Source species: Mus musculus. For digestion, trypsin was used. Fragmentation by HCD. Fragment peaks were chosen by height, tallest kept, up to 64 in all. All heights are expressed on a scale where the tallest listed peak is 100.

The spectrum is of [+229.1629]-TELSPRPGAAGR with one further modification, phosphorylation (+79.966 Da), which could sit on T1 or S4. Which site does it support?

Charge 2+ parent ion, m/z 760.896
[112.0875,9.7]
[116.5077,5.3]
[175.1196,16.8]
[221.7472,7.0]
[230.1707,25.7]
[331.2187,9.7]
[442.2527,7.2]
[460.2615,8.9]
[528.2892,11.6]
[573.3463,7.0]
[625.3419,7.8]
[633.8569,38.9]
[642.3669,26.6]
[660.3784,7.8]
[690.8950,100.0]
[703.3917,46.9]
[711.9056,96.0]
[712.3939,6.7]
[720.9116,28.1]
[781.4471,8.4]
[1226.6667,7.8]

S4 accounts for b1 at 331.2187, b2 at 460.2615 and b3 at 573.3463, which T1 cannot do. The site turns out to be S4: [+229.1629]-TELS[+79.9663]PRPGAAGR.

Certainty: 99%
Annotated peaks:
- precursor-H3PO4^2, 711.9056
- b4-H3PO4, 642.3669
- whole tag, 230.1707
- y1, 175.1196
- y6, 528.2892
- R-NH3 immonium, 112.0875
- b1, 331.2187
- b2, 460.2615
- y8, 781.4471
- b2-H2O, 442.2527
- b3, 573.3463